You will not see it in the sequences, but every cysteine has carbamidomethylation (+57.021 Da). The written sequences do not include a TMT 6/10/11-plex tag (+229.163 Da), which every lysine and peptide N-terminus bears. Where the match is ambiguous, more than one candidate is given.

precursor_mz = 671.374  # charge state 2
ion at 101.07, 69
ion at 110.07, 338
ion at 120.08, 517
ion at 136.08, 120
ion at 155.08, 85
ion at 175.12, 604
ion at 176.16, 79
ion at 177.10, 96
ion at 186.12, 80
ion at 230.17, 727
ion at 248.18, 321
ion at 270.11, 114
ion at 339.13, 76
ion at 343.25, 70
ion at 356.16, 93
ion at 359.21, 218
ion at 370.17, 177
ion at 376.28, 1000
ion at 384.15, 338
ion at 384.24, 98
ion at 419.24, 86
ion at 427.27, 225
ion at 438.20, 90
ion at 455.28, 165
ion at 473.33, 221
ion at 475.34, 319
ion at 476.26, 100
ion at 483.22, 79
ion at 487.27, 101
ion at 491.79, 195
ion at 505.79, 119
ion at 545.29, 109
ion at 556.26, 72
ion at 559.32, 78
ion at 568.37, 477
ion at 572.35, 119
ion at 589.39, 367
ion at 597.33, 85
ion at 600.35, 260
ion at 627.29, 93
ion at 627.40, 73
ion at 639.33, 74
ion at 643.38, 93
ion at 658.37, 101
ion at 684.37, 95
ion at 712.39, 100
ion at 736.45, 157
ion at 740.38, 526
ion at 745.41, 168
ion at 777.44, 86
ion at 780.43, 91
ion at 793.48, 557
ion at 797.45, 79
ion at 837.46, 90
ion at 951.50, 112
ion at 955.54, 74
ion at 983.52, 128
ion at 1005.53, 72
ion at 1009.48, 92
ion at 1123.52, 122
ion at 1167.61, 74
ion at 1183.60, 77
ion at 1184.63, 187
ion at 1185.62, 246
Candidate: EWLSPLPDR
Estimated confidence: 99%
Close rivals: -
Modifications: only the fixed ones
Chemical formula: C59[13C]4H97N14[15N]O17
Monoisotopic mass: 1340.7291 Da
Share of listed intensity explained: 23%
Bonds covered: 6 of 8
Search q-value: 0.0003
Order not shown by the fragments: P5-L6, P7-D8
Fragment assignments:
175.12,y1
597.33,y5
684.37,y6
797.45,y7
983.52,y8
359.21,b1
545.29,b2
658.37,b3
745.41,b4
955.54,b6
1167.61,b8
370.17,y3-NH3
780.43,y7-NH3
230.17,whole tag

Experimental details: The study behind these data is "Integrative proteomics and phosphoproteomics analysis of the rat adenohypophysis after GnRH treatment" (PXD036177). The material is from Rattus norvegicus. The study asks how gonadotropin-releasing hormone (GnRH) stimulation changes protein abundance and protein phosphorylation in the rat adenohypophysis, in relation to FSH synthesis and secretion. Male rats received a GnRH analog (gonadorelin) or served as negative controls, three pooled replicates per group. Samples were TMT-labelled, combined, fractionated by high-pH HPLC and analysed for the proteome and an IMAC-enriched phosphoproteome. The peptides result from digestion with trypsin. Fragmentation by HCD; spectra measured on Q Exactive HF.